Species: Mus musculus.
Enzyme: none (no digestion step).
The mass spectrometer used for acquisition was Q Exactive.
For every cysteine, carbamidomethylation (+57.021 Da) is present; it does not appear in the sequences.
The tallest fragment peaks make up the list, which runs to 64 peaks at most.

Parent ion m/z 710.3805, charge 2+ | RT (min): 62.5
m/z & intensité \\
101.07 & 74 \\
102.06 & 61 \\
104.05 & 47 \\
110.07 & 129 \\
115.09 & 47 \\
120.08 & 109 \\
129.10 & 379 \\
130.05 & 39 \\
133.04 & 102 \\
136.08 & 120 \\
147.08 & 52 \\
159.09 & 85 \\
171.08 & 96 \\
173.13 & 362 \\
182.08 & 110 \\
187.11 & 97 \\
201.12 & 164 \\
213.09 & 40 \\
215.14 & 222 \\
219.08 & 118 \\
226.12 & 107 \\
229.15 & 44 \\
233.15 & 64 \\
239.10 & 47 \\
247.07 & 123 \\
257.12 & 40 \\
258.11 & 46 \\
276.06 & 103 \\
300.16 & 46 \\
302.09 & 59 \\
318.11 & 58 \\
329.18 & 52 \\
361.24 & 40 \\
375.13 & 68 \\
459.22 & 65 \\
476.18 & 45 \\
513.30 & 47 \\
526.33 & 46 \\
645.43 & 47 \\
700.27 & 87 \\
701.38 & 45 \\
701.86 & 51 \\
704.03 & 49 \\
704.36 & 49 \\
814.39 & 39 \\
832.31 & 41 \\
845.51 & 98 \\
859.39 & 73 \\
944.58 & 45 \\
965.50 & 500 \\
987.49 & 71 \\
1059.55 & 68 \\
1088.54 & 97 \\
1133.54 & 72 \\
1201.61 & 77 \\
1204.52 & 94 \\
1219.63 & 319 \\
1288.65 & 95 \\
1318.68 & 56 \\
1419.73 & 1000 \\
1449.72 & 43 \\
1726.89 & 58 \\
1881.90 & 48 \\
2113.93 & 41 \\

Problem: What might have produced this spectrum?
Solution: {"TVCDVAEKGVKTL": "firm"}

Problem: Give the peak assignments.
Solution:
102.06: immonium E
133.04: immonium C(cam)
173.13: a2
201.12: b2
215.14: y2-H2O
233.15: y2
300.16: internal-VAE
329.18: internal-AEK
361.24: y3
375.13: internal-VCD
476.18: b4
645.43: y6
701.86: precursor-NH3 2+
845.51: y8
944.58: y9
1201.61: y11-H2O
1219.63: y11
1288.65: b12

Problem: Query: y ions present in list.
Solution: y2, y3, y6, y8, y9 and y11.

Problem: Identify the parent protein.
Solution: Perilipin-3 (Plin3, Q9DBG5), residues 58 to 70.